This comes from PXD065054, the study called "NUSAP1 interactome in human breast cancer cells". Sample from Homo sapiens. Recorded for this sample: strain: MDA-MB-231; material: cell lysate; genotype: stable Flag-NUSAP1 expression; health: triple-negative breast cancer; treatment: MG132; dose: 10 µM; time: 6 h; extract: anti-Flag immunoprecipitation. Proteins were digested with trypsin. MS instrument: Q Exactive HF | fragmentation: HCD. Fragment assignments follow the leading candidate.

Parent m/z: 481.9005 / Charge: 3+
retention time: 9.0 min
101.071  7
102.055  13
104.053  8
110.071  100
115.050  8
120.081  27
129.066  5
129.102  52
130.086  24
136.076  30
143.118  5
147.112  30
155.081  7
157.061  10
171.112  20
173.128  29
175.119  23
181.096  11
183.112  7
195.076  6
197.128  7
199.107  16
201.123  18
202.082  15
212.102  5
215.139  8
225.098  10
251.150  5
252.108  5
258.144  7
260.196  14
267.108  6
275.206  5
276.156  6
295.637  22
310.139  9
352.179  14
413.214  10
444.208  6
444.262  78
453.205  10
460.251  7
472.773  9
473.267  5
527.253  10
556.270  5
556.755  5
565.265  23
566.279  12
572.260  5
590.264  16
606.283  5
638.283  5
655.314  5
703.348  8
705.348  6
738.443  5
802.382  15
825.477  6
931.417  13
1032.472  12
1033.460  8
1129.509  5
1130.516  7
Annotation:
| m/z | ion |
|---|---|
| 101.071 | imm(Q) |
| 102.055 | imm(E) |
| 110.071 | imm(H) |
| 120.081 | imm(F) |
| 129.102 | y1-18 |
| 130.086 | y1-17 |
| 147.112 | y1 |
| 173.128 | a2 |
| 183.112 | b2-18 |
| 201.123 | b2 |
| 258.144 | y2-18 |
| 276.156 | y2 |
| 413.214 | y3 |
| 444.208 | y11^3 |
| 527.253 | y4 |
| 556.755 | y9-17^2 |
| 565.265 | y9^2 |
| 638.283 | y5-17 |
| 655.314 | y5 |
| 802.382 | y6 |
| 931.417 | y7 |
| 1032.472 | y8 |
Likeliest peptide: ISNPTEFQNHEK (near certain)
PTMs: none | Calculated monoisotopic mass: 1442.6790 Da | Error: +0.5 ppm | Explained intensity: 47% | Backbone bonds with an ion: 11 of 11 | Observed mass: 1442.680 Da | Stretches of unproven order: none